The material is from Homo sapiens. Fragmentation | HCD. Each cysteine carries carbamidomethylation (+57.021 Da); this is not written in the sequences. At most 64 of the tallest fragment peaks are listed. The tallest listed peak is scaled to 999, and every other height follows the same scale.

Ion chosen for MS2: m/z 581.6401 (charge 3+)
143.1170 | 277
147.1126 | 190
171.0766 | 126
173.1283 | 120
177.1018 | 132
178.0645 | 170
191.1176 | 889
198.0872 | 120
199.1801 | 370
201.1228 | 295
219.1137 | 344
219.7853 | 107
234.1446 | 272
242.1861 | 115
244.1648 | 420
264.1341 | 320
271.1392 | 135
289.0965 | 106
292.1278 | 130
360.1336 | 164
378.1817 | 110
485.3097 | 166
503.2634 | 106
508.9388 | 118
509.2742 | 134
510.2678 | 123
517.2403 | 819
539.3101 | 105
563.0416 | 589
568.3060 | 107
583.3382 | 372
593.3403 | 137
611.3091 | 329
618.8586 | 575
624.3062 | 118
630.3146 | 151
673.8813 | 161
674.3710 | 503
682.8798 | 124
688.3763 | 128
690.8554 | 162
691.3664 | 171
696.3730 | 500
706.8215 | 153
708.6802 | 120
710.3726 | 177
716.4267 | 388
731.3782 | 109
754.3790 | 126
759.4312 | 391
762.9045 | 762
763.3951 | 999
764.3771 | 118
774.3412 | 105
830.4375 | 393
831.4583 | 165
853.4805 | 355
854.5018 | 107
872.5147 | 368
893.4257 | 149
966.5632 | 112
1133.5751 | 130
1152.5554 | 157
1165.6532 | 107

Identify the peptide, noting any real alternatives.
AFCQAAQLHLQLQSK
P(correct): 0.99

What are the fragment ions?
y(1) = 147.1126; a(2) = 191.1176; b(2) = 219.1137; y(2) = 234.1446; internal QAA = 271.1392; internal CQA = 360.1336; y(13)^3 = 508.9388; y(13)^3 iso1 = 509.2742; y(9)-NH3^2 = 539.3101; y(10)^2 = 583.3382; y(11)^2 = 618.8586; y(12)-H2O^2 = 673.8813; y(12)-NH3^2 = 674.3710; y(12)^2 = 682.8798; b(12)^2 = 691.3664; y(6) = 716.4267; y(13)-NH3^2 = 754.3790; y(13)^2 = 762.9045; y(7) = 853.4805; y(8) = 966.5632; y(10) = 1165.6532